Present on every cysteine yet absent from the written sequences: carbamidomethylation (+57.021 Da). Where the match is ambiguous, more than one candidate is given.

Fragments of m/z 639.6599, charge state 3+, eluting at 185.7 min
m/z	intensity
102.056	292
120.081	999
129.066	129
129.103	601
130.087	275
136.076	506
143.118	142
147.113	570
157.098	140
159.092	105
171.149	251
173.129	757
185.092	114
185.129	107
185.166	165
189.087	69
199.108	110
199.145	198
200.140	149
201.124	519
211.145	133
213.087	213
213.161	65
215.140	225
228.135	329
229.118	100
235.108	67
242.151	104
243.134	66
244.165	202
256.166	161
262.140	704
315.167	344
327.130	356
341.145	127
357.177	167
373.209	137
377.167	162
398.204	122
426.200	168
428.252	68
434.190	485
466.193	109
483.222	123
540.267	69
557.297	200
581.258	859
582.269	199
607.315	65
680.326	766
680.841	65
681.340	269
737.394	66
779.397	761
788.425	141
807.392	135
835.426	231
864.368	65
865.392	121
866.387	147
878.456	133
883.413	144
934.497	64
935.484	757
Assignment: SLNLEPDNVGVVVFGN[Deamidated]DK
Reliability: very strong
Molecular formula: C84H133N21O30 | Calculated mass: 1915.9527 Da | Precursor error: +2.7 ppm | Matched intensity: 77% | Backbone bonds with an ion: 14 of 17 | Protein: ATP synthase F(1) complex subunit alpha, mitochondrial (ATP5F1A, P25705) | Measured neutral mass: 1915.958 Da
Assigned peaks: immonium E (102.056), immonium F (120.081), y1-H2O (129.103), y1-NH3 (130.087), y1 (147.113), internal VG (157.098), internal VV-CO (171.149), a2 (173.129), internal PD-CO (185.092), y3++ (189.087), internal VV (199.145), internal LN-CO (200.140), b2 (201.124), internal PD (213.087), internal LE-CO (215.140), internal LN (228.135), internal LE (243.134), internal VGV (256.166), y2 (262.140), b3 (315.167), internal PDN (327.130), internal NLE (357.177), y3 (377.167), internal PDNV (426.200), b4 (428.252), y4 (434.190), internal PDNVG (483.222), b5-NH3 (540.267), b5 (557.297), y5 (581.258), y6 (680.326), y13++ (680.841), y7 (779.397), b8-NH3 (866.387), y8 (878.456), b8 (883.413), y9 (935.484)

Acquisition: This sample is of Homo sapiens origin. Sample details: material: colorectal tissue, microdissected cells (FFPE); clinical group: adenoma. The data were collected using HCD fragmentation.